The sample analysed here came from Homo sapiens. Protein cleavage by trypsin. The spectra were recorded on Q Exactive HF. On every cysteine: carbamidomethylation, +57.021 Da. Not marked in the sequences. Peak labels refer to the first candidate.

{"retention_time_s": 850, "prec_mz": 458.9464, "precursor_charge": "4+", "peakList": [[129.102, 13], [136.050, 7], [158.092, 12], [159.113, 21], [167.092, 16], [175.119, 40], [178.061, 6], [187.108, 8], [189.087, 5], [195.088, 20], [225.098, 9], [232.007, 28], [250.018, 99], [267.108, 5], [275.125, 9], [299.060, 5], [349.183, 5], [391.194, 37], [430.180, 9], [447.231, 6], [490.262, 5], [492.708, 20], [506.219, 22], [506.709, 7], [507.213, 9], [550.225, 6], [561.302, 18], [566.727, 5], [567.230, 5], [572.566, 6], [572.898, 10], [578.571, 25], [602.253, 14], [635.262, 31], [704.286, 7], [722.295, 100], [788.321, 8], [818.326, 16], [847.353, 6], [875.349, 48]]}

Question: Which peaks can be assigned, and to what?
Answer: y1-NH3 (158.092), a2 (159.113), internal-GH-CO (167.092), y1 (175.119), b2 (187.108), internal-GH (195.088), internal-HS (225.098), y3 (391.194), y7²⁺ (430.180), y4 (506.219), y10²⁺ (566.727), y10²⁺ 13C (567.230), y15³⁺ (578.571), y5 (635.262), y6-H2O (704.286), y6 (722.295)

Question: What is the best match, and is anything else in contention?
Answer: VSQDRDSEGHSEDSER, probability 99%

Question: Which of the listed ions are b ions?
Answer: b2.

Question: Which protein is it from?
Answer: Filaggrin (FLG, P20930), residues 297 to 312.

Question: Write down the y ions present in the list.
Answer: y1, y3, y4, y5, y6, y7, y10 and y15.